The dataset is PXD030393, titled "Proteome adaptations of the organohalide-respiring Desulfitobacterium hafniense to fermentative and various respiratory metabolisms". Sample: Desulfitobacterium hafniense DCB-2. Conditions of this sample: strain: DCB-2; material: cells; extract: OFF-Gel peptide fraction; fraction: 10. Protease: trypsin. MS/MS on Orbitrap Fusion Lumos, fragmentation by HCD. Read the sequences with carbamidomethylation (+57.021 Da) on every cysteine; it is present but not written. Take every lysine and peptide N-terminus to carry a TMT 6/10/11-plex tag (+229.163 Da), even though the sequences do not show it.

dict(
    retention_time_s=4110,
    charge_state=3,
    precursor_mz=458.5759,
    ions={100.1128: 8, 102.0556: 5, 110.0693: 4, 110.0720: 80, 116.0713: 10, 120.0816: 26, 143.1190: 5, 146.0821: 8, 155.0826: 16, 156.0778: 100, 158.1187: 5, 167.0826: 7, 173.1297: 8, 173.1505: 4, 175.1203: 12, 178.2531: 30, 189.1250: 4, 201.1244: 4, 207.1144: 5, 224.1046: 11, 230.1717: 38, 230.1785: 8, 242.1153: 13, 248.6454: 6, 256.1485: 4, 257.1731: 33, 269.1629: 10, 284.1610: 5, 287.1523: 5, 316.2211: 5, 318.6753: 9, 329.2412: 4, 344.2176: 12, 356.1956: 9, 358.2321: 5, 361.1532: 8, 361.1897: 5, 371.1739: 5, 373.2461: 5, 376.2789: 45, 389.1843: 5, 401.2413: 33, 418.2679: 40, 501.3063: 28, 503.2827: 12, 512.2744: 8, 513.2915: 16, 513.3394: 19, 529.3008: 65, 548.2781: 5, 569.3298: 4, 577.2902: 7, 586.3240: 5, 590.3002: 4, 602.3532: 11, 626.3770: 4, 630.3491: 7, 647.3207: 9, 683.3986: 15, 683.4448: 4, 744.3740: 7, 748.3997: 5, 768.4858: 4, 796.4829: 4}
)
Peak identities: 156.08 -> y1, 269.16 -> y2, 356.20 -> y3, 590.30 -> y5, 647.32 -> y6, 744.37 -> y7, 344.22 -> b1, 401.24 -> b2, 529.30 -> b3, 630.35 -> b4, 512.27 -> b3-NH3, 316.22 -> a1, 373.25 -> a2, 501.31 -> a3, 602.35 -> a4, 155.08 -> int. PG, 173.13 -> int. SI-CO, 201.12 -> int. SI, 224.10 -> int. PGS-H2O, 242.12 -> int. PGS, 389.18 -> int. PGSF, 110.07 -> immonium H, 120.08 -> immonium F, 230.17 -> cleaved tag
Assignment: NGQTPGSFSIH [confident]
PTMs: only the fixed ones
Error: +8.8 ppm
Matched intensity: 56%
Backbone bonds with an ion: 9 of 10
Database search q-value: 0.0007
Taxon: Desulfitobacterium hafniense
Observed mass: 1372.706 Da
Order not fixed by the main ion series: S7-F8